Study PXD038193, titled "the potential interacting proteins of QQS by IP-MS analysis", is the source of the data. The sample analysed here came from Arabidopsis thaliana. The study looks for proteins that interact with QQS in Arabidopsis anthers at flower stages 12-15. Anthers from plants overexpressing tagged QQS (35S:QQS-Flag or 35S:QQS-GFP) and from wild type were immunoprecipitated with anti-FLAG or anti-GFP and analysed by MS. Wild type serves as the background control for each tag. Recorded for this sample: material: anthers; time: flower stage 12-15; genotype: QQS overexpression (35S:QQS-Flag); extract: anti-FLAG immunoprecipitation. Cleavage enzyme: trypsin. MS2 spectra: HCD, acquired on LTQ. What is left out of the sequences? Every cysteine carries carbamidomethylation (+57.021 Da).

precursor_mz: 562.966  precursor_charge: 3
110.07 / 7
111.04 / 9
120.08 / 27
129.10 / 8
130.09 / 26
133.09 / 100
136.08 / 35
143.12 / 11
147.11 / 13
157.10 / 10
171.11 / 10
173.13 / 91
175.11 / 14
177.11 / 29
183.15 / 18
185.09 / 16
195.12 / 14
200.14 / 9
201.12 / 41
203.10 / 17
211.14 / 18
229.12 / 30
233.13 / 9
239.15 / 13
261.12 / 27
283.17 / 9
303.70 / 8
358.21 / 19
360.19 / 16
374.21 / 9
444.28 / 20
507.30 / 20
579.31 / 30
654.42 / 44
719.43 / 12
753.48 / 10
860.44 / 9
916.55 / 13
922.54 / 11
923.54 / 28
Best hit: TTVEVPTVAFHFPGGK (prob. 90%)
Cleavages seen: 5 of 15
Observed mass: 1685.876 Da
Residues the ladder does not order: V3-V5, P6-V8, A9-F12, P13-G15
Peak annotations:
imm H: 110.07
imm F: 120.08
y1-H2O: 129.10
y1-NH3: 130.09
y1: 147.11
a2: 175.11
b2-H2O: 185.09
b2: 203.10
y4: 358.21
y11 2+: 579.31
y8: 860.44
Likely also present: LPYVPLPLSK (2+, m/z 563.85): b2 211.14, b3 374.21, y4 444.28, y6 654.42, y7 753.48, y8 916.55